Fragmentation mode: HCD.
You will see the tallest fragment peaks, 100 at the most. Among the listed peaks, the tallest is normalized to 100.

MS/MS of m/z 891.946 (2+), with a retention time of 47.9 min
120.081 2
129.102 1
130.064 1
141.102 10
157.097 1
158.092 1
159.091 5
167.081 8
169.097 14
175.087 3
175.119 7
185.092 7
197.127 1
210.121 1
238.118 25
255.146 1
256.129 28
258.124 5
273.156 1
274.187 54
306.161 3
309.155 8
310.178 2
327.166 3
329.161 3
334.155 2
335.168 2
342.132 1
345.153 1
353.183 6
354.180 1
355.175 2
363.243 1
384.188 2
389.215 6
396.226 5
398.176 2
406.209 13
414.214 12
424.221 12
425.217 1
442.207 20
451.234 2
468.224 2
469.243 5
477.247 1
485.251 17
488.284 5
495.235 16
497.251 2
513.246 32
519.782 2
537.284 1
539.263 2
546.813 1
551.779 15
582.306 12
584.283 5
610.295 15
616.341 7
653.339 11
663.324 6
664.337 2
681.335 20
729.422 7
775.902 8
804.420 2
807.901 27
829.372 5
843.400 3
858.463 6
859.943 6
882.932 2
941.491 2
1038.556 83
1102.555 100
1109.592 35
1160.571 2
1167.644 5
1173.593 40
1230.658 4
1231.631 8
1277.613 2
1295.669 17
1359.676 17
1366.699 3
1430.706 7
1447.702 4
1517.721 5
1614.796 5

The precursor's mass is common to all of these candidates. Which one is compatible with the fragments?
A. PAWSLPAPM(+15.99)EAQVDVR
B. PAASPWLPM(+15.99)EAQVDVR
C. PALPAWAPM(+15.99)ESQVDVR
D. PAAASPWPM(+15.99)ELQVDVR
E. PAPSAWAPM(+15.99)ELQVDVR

E; PAPSAWAPM(+15.99)ELQVDVR. b and y ions that find a matching peak: 10 for A, 13 for B, 8 for C, 13 for D and 19 for E.

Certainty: 99%
Peak identities: 1102.555 y9, 1038.556 y9-CH4SO, 274.187 y2, 1173.593 y10, 1109.592 y10-CH4SO, 513.246 int PSAWA, 256.129 int APS, 807.901 y14^2, 238.118 int APS-H2O, 681.335 b7, 442.207 int PSAW, 1359.676 y11, 1295.669 y11-CH4SO, 551.779 y9^2, 610.295 b6, 169.097 b2, 406.209 b5-H2O, 424.221 b5, 582.306 a6, 653.339 a7, 141.102 a2, 167.081 int PS-H2O, 775.902 y14-CH4SO^2, 729.422 y6, 616.341 y5, 1430.706 y12, 185.092 int PS, 175.119 y1, 389.215 y3, 353.183 b4, 663.324 b7-H2O, 858.463 y7, 859.943 precursor-CH4SO^2, 159.091 imm W, 396.226 a5, 258.124 int AW, 488.284 y4, 1614.796 y14, 329.161 int AWA, 327.166 int APSA, 335.168 b4-H2O, 1277.613 b12-H2O, 882.932 precursor-H2O^2, 519.782 y9-CH4SO^2, 355.175 int WAP, 157.097 int PS-CO, 345.153 int SAW, 158.092 y1-NH3